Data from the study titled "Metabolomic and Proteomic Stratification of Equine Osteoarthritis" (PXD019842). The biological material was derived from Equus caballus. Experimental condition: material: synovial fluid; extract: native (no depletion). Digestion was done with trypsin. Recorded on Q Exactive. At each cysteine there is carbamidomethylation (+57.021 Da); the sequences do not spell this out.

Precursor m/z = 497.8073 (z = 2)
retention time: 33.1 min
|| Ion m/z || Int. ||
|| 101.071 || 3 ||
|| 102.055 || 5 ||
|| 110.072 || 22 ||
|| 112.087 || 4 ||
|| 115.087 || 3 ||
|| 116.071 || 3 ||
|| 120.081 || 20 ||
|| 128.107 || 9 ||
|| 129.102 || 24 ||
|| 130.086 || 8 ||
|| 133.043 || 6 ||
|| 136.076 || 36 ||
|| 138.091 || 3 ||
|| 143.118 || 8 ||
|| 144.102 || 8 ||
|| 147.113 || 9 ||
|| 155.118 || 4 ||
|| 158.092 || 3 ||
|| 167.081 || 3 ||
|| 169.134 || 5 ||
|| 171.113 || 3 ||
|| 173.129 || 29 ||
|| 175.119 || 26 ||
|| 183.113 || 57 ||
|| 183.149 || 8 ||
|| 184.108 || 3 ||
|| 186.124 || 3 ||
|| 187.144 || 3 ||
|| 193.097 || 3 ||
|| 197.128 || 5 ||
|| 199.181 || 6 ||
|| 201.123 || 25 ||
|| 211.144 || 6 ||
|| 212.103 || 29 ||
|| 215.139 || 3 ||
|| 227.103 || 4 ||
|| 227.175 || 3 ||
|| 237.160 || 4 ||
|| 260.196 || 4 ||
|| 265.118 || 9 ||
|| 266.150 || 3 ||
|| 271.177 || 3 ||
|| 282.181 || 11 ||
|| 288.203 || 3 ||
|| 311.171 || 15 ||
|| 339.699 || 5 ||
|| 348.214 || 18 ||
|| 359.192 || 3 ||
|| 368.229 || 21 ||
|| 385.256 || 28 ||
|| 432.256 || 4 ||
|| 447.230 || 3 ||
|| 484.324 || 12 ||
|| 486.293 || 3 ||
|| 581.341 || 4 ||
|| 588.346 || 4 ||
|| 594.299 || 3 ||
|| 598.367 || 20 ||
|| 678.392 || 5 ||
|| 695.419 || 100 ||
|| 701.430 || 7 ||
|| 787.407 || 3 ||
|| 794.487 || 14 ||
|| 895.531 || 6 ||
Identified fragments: {"y1+ +R": 175.119, "y2+ +I": 288.203, "y3+ +P": 385.256, "y4+ +V": 484.324, "y5+ +N": 598.367, "y6+ +P": 695.419, "y6++": 348.214, "y7+ +V": 794.487, "y8+ +T": 895.531, "b2+ +VT": 201.123, "y1-NH3+": 158.092, "y2-NH3+": 271.177, "y3-NH3+": 368.229, "y5-NH3+": 581.341, "y6-NH3+": 678.392, "y6-NH3++": 339.699, "b2-H2O+": 183.113, "b3-H2O+": 282.181, "a2+": 173.129, "internal-VP-CO": 169.134, "internal-PI-CO": 183.149, "internal-PN-CO": 184.108, "internal-VP": 197.128, "internal-PI": 211.144, "internal-PN": 212.103, "internal-VPN": 311.171, "Imm-R-NH3": 112.087}
Best candidate: VTVPNVPIR, probability 99%
Formula: C45H79N13O12
Theoretical neutral mass: 993.5971 Da
Error: +2.9 ppm
Cleavages seen: 8 of 8
Measured neutral mass: 993.600 Da
Order not shown by the fragments: none